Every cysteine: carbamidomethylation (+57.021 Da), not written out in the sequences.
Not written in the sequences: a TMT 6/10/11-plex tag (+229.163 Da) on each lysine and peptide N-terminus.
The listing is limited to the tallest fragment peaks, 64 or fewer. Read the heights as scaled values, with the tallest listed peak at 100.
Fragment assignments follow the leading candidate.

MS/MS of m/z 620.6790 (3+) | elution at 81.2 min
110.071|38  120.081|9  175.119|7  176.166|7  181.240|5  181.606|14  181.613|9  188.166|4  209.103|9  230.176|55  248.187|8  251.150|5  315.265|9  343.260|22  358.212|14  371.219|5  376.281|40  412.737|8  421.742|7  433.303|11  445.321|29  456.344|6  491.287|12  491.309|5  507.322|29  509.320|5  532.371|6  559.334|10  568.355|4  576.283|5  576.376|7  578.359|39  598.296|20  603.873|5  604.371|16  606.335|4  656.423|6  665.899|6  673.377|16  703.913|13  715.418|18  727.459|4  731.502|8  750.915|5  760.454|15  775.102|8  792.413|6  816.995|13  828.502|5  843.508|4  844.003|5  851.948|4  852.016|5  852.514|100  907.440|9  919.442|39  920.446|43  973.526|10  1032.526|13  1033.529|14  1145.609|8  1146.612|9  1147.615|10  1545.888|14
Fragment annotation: 376.281: y1 +K, 507.322: y2 +M, 578.359: y3 +A, 715.418: y4 +H, 358.212: y4++, 828.502: y5 +L, 343.260: b1 +L, 559.334: b3 +TD, 673.377: b4 +N, 919.442: b6 +MD, 1032.526: b7 +I, 1145.609: b8 +L, 315.265: a1, 110.071: imm. H, 920.446: b6 isotope, 1033.529: b7 isotope, 1146.612: b8 isotope, 1147.615: b8 2nd isotope
Shortlist:
1) LTDNMDILHAMK (prob. 0.99)
Modifications: only the fixed ones | Calculated mass: 1859.0051 Da | Precursor error: +5.4 ppm | Matched intensity: 42% | Cleavages seen: 9 of 11 | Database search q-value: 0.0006 | Protein: ATP-dependent zinc metalloprotease FtsH (ftsH, Q8X9L0) | Location: 564-575 | Species: Escherichia coli | Cleavage: one end was not made by the enzyme

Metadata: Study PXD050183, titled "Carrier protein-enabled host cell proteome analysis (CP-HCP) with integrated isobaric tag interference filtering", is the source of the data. The sample was sourced from Escherichia coli. Experimental condition: strain: DH5-alpha; material: cell lysate digest; medium: LB broth. Protein digestion was performed with trypsin. Note that the data were acquired on Orbitrap Fusion with HCD fragmentation.